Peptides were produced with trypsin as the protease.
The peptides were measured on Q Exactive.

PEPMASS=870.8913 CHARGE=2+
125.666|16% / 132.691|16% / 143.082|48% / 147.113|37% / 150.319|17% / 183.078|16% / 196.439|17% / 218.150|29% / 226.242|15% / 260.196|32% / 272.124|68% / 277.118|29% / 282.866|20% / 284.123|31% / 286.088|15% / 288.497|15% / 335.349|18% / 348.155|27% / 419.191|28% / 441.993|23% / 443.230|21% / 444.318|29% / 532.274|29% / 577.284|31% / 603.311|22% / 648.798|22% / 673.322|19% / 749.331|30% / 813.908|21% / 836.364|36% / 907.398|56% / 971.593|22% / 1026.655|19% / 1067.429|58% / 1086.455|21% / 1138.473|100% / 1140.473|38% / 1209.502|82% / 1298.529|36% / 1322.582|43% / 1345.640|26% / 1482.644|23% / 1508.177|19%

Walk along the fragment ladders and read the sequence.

From precursor m/z 870.8913 and charge 2+, the neutral mass comes to 1739.768 Da.

We read the y series from the C-terminus, starting from water plus a proton (19.018):
y1 147.113: +128.095 = K
y2 218.150: +71.037 = A
y ion 577.284: +359.134 = an unread stretch
y ion 749.331: +172.047 = a gap, perhaps D + G
y ion 836.364: +87.033 = S
y ion 907.398: +71.034 = A
y ion 1067.429: +160.031 = C(+57.02)
y ion 1138.473: +71.044 = A
y ion 1209.502: +71.029 = A
y ion 1322.582: +113.080 = L/I
Final y -> MH+: 418.19 = an unread stretch

b ladder, read from the N-terminal end, beginning with a proton (1.007):
b2 143.082: +142.075 = a mass that would fit A + A
b3 272.124: +129.042 = E
b4 419.191: +147.067 = F
b5 532.274: +113.083 = L/I
b6 603.311: +71.037 = A

So far the sequence reads <gap 142.075>EFLAAC[Carbamidomethyl]AS<gap 172.047><gap 359.134>AK, with masses in place of the unread parts. L is written for L/I.

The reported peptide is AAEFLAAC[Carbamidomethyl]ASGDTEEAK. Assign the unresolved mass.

AA accounts for the 142.075 gap (calc. 142.074).
GD accounts for the 172.047 gap (calc. 172.048).
TEE accounts for the 359.134 gap (calc. 359.133).
Total: 1739.767 Da calculated, 1739.768 Da from the precursor.

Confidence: confident
Interpreted peaks:
- 1138.47: y11+
- 1209.50: y12+
- 272.12: b3+
- 1067.43: y10+
- 907.40: y9+
- 143.08: b2+
- 1322.58: y13+
- 147.11: y1+
- 836.36: y8+
- 577.28: y5+
- 749.33: y7+
- 532.27: b5+
- 218.15: y2+
- 277.12: internal-EF
- 419.19: b4+
- 348.16: internal-AEF
- 603.31: b6+